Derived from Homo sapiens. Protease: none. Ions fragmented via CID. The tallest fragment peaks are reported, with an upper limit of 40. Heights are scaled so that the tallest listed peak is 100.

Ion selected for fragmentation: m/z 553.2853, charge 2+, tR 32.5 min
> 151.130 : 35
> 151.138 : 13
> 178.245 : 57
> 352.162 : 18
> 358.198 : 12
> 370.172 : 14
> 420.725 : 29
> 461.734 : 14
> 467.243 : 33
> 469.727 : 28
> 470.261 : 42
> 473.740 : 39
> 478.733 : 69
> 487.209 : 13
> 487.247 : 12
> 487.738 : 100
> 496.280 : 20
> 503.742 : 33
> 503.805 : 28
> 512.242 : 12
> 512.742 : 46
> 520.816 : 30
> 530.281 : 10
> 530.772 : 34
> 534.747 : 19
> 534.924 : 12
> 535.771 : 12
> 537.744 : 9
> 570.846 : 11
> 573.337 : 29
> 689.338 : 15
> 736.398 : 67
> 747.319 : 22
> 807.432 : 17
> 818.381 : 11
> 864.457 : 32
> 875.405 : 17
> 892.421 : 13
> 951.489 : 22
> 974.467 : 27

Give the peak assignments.
352.162 -> b5-H2O; 370.172 -> b5; 467.243 -> y9-H2O 2+; 478.733 -> b10-H2O 2+; 487.738 -> b10 2+; 573.337 -> y5; 689.338 -> b7; 736.398 -> y6; 807.432 -> y7; 818.381 -> b8; 864.457 -> y8; 875.405 -> b9; 951.489 -> y9; 974.467 -> b10

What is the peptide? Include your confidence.
GPSGAYREGVL (99%)

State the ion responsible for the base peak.
The ion b10 2+ accounts for m/z 487.738: the first 10 residues (GPSGAYREGV), charge 2+.

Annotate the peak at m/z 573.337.
What appears at m/z 573.337 is y5, namely the last 5 residues (REGVL), charge 1+.

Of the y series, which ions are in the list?
y5, y6, y7, y8 and y9.